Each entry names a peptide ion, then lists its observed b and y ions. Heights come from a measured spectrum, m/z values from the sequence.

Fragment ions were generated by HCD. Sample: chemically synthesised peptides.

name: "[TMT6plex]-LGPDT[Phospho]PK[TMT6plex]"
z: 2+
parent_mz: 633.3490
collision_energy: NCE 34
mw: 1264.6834
mz: [473.328, 612.355, 343.254, 400.276, 376.276, 923.444, 654.343, 793.369, 866.422]
intensity: [100, 30, 22, 14, 12, 3, 2, 2, 1]
assignment: ["y2", "b4", "b1", "b2", "y1", "y6", "y3", "b5", "y5"]

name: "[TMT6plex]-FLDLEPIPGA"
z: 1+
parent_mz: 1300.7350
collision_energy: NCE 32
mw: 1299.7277
mz: [847.476, 605.350, 944.529, 718.434, 1057.613, 244.129, 377.239, 490.323, 454.266, 1211.687]
intensity: [100, 85, 39, 37, 33, 24, 18, 14, 2, 1]
assignment: ["b5", "b3", "b6", "b4", "b7", "y3", "b1", "b2", "y5", "b9"]

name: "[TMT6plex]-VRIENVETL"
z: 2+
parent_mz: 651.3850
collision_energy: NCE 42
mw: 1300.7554
mz: [421.258, 535.314, 364.237, 233.150, 132.102, 470.793, 841.509, 329.239, 485.340, 727.466, 1069.620, 585.838, 940.578, 598.424, 973.531]
intensity: [100, 61, 56, 49, 37, 29, 24, 13, 8, 8, 8, 7, 5, 1, 1]
assignment: ["b5++", "b7++", "b4++", "y2", "y1", "b6++", "b5", "b1", "b2", "b4", "b7", "b8++", "b6", "b3", "y8"]

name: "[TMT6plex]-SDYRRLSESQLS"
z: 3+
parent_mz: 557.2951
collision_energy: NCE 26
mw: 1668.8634
mz: [619.828, 432.229, 726.376, 219.134, 618.830, 782.918]
intensity: [100, 46, 9, 1, 1, 1]
assignment: ["y10++", "b2", "b10++", "y2", "b8++", "b11++"]

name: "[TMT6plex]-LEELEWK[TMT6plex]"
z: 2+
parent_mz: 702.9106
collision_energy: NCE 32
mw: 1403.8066
mz: [843.466, 562.355, 601.339, 1062.567, 343.254, 376.276, 472.297, 804.482, 691.398, 714.424, 933.524, 1029.545]
intensity: [100, 90, 71, 59, 58, 58, 54, 47, 46, 46, 37, 27]
assignment: ["b5", "y2", "b3", "y6", "b1", "y1", "b2", "y4", "y3", "b4", "y5", "b6"]

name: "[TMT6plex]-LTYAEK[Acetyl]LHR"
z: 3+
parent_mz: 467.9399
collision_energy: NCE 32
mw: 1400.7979
mz: [444.302, 607.365, 425.262, 312.178, 595.367, 175.119, 724.410, 678.402, 807.445, 343.254, 298.187, 795.447, 213.135, 156.593, 398.227, 977.551, 362.709, 1090.635, 614.350, 479.759, 489.279, 958.510, 530.283, 1059.558]
intensity: [100, 92, 87, 81, 64, 61, 53, 51, 30, 28, 25, 22, 13, 12, 11, 11, 9, 4, 3, 2, 2, 2, 1, 1]
assignment: ["b2", "b3", "y3", "y2", "y4", "y1", "y5", "b4", "b5", "b1", "y4++", "y6", "y3++", "y2++", "y6++", "b6", "y5++", "b7", "b8++", "y7++", "b6++", "y7", "y8++", "y8"]

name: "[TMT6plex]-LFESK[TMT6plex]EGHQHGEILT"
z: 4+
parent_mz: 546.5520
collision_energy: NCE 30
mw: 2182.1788
mz: [613.325, 651.019, 120.066, 570.311, 688.714, 757.922, 551.303, 693.893, 919.484, 614.318, 233.150, 596.853, 826.451, 976.026, 505.617, 625.363]
intensity: [100, 53, 17, 9, 8, 8, 6, 5, 5, 4, 3, 2, 2, 2, 1, 1]
assignment: ["b12+++", "b13+++", "y1", "b11+++", "b14+++", "b9++", "b10+++", "b8++", "b12++", "y14+++", "y2", "b6++", "b10++", "b13++", "b9+++", "b7++"]

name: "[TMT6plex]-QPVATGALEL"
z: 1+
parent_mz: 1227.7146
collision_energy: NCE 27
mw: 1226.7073
mz: [358.229, 870.493, 1096.620, 967.577, 854.493, 625.387, 554.350, 726.435, 783.456, 674.372, 455.282, 603.335]
intensity: [100, 82, 70, 68, 63, 62, 59, 51, 25, 6, 5, 5]
assignment: ["b1", "y9", "b9", "b8", "b7", "b4", "b3", "b5", "b6", "y7", "b2", "y6"]

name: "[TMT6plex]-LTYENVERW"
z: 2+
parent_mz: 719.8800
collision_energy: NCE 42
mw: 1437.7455
mz: [850.451, 736.408, 444.302, 343.254, 607.365, 361.198, 703.352, 1078.562, 205.097, 949.519, 995.458, 617.835]
intensity: [100, 94, 74, 65, 61, 47, 29, 22, 15, 14, 11, 7]
assignment: ["b5", "b4", "b2", "b1", "b3", "y2", "y5", "b7", "y1", "b6", "y7", "b8++"]

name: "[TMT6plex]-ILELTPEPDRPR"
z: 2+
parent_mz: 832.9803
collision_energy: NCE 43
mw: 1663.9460
mz: [585.381, 343.254, 272.172, 428.273, 456.338, 698.465, 799.513, 175.119, 640.353, 484.251, 866.448, 1025.608, 1080.580, 1237.688]
intensity: [100, 99, 72, 50, 50, 40, 28, 26, 20, 19, 10, 8, 4, 4]
assignment: ["b3", "b1", "y2", "y3", "b2", "b4", "b5", "y1", "y5", "y8++", "y7", "b7", "y9", "b9"]

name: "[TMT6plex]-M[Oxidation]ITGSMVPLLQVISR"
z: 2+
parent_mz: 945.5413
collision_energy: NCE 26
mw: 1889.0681
mz: [925.583, 965.500, 1400.793, 490.290, 377.206, 1299.745, 1513.877, 591.337, 866.431, 175.119, 1024.651, 602.362, 735.391, 1242.724, 1155.692, 715.446, 1288.721, 648.359, 375.235, 474.303, 262.151]
intensity: [100, 99, 48, 47, 45, 45, 36, 32, 30, 20, 19, 18, 17, 13, 12, 11, 11, 10, 9, 8, 7]
assignment: ["y8", "b7", "y13", "b2", "b1", "y12", "y14", "b3", "b6", "y1", "y9", "y5", "b5", "y11", "y10", "y6", "b10", "b4", "y3", "y4", "y2"]